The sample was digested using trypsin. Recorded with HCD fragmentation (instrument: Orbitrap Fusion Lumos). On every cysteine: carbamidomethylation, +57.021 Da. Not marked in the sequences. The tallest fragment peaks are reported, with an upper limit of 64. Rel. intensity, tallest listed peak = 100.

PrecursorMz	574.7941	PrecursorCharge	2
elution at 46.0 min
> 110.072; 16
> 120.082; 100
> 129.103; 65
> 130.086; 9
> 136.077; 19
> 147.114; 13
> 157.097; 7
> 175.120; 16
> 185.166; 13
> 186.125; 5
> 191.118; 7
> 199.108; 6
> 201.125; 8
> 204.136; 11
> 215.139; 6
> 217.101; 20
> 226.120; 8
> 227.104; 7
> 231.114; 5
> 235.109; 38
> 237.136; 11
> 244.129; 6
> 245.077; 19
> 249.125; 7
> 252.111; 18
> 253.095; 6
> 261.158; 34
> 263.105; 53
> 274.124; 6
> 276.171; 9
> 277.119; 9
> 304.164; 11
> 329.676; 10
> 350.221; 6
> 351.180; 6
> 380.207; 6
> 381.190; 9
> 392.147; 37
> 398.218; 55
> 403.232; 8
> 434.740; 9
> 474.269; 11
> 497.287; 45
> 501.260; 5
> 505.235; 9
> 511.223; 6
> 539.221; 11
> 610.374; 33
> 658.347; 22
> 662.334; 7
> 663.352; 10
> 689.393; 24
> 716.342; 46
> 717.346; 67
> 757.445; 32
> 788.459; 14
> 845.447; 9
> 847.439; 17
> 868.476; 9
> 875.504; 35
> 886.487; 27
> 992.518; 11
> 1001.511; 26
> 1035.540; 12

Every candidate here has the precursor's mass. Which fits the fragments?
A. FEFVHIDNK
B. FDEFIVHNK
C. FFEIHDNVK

B. Matched ions (b and y): 5 for A, 12 for B and 3 for C.

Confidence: almost certain, 99%
Annotated peaks: y1 (147.114); y2 (261.158); y3 (398.218); y4 (497.287); y5 (610.374); y6 (757.445); y7 (886.487); y8 (1001.511); y8^2 (501.260); b2 (263.105); b3 (392.147); b4 (539.221); y1-H2O (129.103); y1-NH3 (130.086); y2-NH3 (244.129); y3-H2O (380.207); y3-NH3 (381.190); y7-H2O (868.476); y7-H2O^2 (434.740); a2 (235.109); a4 (511.223); int. VH (237.136); int. DE (245.077); int. EF-CO (249.125); int. HN (252.111); int. EF (277.119); int. IVH (350.221); int. VHN (351.180); int. DEFI (505.235); imm H (110.072); imm F (120.082)